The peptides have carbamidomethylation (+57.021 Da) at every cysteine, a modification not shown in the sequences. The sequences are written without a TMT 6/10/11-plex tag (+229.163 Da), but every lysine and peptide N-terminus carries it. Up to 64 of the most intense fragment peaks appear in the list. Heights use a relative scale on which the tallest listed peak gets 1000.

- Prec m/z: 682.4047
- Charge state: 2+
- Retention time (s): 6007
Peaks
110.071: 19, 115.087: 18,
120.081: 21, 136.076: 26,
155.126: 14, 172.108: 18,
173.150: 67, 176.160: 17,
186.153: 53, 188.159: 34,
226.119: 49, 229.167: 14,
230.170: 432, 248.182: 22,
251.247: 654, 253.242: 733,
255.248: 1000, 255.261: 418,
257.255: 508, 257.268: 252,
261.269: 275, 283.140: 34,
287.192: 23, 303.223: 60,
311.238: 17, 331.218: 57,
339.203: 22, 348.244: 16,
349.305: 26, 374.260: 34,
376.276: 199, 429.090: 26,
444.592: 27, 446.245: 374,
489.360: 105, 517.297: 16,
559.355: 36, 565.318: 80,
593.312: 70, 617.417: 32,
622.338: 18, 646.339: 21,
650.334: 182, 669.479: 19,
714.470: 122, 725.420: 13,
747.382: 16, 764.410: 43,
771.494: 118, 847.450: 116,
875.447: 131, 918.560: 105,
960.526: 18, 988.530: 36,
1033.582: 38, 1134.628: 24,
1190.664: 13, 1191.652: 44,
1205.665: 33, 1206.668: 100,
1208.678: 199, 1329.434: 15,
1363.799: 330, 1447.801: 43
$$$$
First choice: TDFGPQLK
Confidence in the match: 0.99
Alternatives: none
Calculated mass: 1362.7913 Da
Precursor error: +2.6 ppm
Matched intensity: 35%
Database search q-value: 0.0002
Taxon: Cyprinodon variegatus
Order not fixed by the main ion series: none
Assignments: 120.08 imm. F | 230.17 intact tag | 283.14 int GPQ | 303.22 a_1 | 331.22 b_1 | 339.20 int PQL | 376.28 y_1 | 446.25 b_2 | 489.36 y_2 | 517.30 y_7^2 | 565.32 a_3 | 593.31 b_3 | 617.42 y_3 | 622.34 a_4 | 650.33 b_4 | 714.47 y_4 | 747.38 b_5 | 771.49 y_5 | 847.45 a_6 | 875.45 b_6 | 918.56 y_6 | 988.53 b_7 | 1033.58 y_7 | 1363.80 precursor

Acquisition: Material from Cyprinodon variegatus was analysed. The sample: run type: fraction series; material: liver; sex: male; TMT mix: 5 ethinyl estradiol 100 ng/L pools and 5 solvent control (DMSO) pools; time: 7 days exposure. Enzymatic digestion was performed using trypsin. Data acquired on LTQ Orbitrap Elite.